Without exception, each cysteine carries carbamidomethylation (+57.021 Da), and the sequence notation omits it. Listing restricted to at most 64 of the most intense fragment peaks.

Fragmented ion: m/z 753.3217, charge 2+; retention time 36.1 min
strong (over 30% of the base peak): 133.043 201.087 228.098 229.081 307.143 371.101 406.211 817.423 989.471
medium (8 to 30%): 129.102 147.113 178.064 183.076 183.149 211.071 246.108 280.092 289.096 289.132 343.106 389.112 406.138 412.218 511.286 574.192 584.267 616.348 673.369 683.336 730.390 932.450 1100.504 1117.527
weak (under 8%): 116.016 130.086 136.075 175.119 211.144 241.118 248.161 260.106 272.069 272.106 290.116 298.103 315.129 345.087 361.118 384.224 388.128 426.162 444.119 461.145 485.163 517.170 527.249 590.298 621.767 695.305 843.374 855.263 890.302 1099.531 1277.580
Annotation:
- 147.11: y1 +K
- 307.14: y2 +C
- 406.21: y3 +V
- 616.35: y5 +PL
- 673.37: y6 +G
- 730.39: y7 +G
- 817.42: y8 +S
- 932.45: y9 +D
- 989.47: y10 +G
- 1117.53: y11 +Q
- 229.08: b2 +[+42.0106]-DA
- 389.11: b3 +C
- 517.17: b4 +Q
- 574.19: b5 +G
- 129.10: y1-H2O
- 130.09: y1-NH3
- 289.13: y2-H2O
- 290.12: y2-NH3
- 1100.50: y11-NH3
- 211.07: b2-H2O
- 371.10: b3-H2O
- 201.09: a2
- 361.12: a3
- 183.15: internal-PL-CO
- 211.14: internal-PL
- 260.11: internal-VC
- 289.10: internal-CQ
- 461.15: internal-CQGD
- 133.04: C(cam) immonium
ID: [+42.0106]-DACQGDSGGPLVCK (near certain)
Calculated monoisotopic mass: 1504.6286 Da | Error: +0.1 ppm | Backbone bonds with an ion: 11 of 13 | From protein: Transmembrane protease serine 6 (TMPRSS6, Q8IU80) | Protein positions: 756-769 | Species: Homo sapiens | Residues whose order the peaks leave open: D1-A2, P10-L11

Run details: In terms of species, the sample is from Homo sapiens. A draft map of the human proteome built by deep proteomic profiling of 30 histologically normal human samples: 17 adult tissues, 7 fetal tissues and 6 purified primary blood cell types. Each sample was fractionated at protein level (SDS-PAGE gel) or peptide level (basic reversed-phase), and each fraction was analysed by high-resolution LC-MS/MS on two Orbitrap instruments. Conditions of this sample: clinical group: histologically normal; time: adult; material: urinary bladder; extract: SDS-PAGE gel protein fractionation; method: gel fractionation, LTQ Orbitrap Elite; fraction: 18. Peptides were generated by digestion with trypsin. Tandem mass spectra were obtained by HCD.